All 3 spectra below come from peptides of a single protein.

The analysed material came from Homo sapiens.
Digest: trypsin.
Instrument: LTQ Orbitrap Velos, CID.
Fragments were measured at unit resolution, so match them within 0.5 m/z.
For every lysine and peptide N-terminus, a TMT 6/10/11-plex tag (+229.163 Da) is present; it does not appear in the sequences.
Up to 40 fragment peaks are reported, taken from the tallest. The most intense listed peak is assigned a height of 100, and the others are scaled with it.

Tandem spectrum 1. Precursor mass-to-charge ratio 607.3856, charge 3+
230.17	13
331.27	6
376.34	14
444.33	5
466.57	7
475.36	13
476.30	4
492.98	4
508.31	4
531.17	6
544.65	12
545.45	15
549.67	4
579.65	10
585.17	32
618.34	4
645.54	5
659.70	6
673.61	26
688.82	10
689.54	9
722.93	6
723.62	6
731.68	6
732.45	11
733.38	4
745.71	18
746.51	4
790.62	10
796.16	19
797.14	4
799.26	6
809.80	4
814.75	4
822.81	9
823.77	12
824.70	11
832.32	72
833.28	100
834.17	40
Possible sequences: {"TISSLKQEVK": "99%"}
Peak annotations:
mz,ion
331.27,b1
376.34,y1
444.33,b2
475.36,y2
476.30,y2+i
618.34,b4
645.54,y7^2
673.61,b8^2
688.82,y8^2
722.93,b9^2
732.45,y4
733.38,y4+i
745.71,y9^2

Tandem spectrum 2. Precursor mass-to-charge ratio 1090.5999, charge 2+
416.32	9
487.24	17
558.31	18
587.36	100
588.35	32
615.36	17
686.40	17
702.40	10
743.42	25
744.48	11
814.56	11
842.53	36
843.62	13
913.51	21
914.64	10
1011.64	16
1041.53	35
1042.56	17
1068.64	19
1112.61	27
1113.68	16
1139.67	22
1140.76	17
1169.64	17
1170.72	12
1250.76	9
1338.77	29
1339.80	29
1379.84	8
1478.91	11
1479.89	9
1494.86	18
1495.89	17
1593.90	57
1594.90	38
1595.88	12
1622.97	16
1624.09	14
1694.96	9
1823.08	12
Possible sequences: {"EGAAGAGVAQAGPLVDGELLR": "99%"}
Peak annotations:
mz,ion
416.32,b2
487.24,b3
558.31,b4
587.36,y5
588.35,y5+i
615.36,b5
686.40,b6
702.40,y6
743.42,b7
744.48,b7+i
814.56,a8
842.53,b8
843.62,b8+i
913.51,b9
1011.64,y9
1041.53,b10
1042.56,b10+i
1068.64,y10
1112.61,b11
1113.68,b11+i
1139.67,y11
1140.76,y11+i
1169.64,b12
1170.72,b12+i
1250.76,y12-NH3
1338.77,y13
1339.80,y13+i
1379.84,b14
1478.91,b15
1479.89,b15+i
1494.86,y15
1495.89,y15+i
1593.90,b16
1594.90,b16+i
1622.97,y17
1624.09,y17+i

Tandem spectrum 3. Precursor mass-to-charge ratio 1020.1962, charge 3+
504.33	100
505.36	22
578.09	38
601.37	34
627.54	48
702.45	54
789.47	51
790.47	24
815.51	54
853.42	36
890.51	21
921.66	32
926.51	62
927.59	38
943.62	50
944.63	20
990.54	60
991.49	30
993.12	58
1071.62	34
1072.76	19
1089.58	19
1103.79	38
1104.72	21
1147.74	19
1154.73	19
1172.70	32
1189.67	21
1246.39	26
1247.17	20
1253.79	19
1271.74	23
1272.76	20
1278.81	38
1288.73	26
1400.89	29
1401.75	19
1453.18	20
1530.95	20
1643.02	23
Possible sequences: {"ELETLQQTVEELQAQVHSM(ox)DGAK": "99%"}
Peak annotations:
mz,ion
504.33,y3
505.36,y3+i
601.37,b3
702.45,b4
815.51,b5
853.42,y6
921.66,b14^2
926.51,b6-NH3
927.59,b6-NH3+i
943.62,b6
944.63,b6+i
990.54,y7
991.49,y7+i
1071.62,b7
1072.76,b7+i
1089.58,y8
1103.79,b17^2
1154.73,b8-H2O
1172.70,b8
1253.79,b9-H2O
1271.74,b9
1272.76,b9+i
1288.73,y10
1400.89,b10
1401.75,b10+i
1643.02,b12

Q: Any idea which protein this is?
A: GRIP1-associated protein 1 (GRIPAP1, Q4V328).

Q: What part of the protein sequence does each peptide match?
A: EGAAGAGVAQAGPLVDGELLR (119-139), ELETLQQTVEELQAQVHSMDGAK (500-522), TISSLKQEVK (585-594).

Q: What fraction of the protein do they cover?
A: They cover 6% of the protein, 54 of its 841 residues.